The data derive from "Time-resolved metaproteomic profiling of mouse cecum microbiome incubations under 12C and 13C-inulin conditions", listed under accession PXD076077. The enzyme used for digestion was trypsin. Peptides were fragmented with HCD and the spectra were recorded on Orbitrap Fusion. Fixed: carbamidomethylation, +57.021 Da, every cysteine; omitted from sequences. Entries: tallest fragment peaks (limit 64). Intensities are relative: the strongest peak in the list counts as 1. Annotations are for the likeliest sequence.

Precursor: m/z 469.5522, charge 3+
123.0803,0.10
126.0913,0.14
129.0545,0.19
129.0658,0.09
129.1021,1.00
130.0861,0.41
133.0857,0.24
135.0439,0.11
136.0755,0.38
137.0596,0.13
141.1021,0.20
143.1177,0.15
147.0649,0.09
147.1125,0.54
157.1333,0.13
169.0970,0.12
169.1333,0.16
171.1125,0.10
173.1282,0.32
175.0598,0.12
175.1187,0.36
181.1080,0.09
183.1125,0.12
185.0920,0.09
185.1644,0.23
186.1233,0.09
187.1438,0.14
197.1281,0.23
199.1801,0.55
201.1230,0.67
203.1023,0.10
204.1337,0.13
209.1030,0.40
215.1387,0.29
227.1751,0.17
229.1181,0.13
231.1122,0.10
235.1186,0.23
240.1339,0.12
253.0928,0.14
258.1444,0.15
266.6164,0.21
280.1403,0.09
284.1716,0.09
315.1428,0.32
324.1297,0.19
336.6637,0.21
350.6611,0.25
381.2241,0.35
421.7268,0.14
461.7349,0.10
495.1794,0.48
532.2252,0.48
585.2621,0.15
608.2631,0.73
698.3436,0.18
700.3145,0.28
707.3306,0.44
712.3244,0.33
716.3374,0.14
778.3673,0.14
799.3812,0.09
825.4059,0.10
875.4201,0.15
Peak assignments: 175.1187 [y1]; 495.1794 [y3]; 608.2631 [y4]; 707.3306 [y5]; 778.3673 [y6]; 875.4201 [y7]; 209.1030 [b2]; 280.1403 [b3]; 532.2252 [b5]; 266.6164 [b5 2+]; 315.1428 [b6 2+]; 700.3145 [b7]; 350.6611 [b7 2+]; 799.3812 [b8]; 181.1080 [a2]; 324.1297 [internal AHD]
Match: AHAHDPAVLCCR
Confidence in the match: near certain, 99%
Alternatives: -
Elemental formula: C57H91N21O17S2
Mass error: +0.3 ppm
Matched intensity: 32%
Bond coverage: 8 of 11
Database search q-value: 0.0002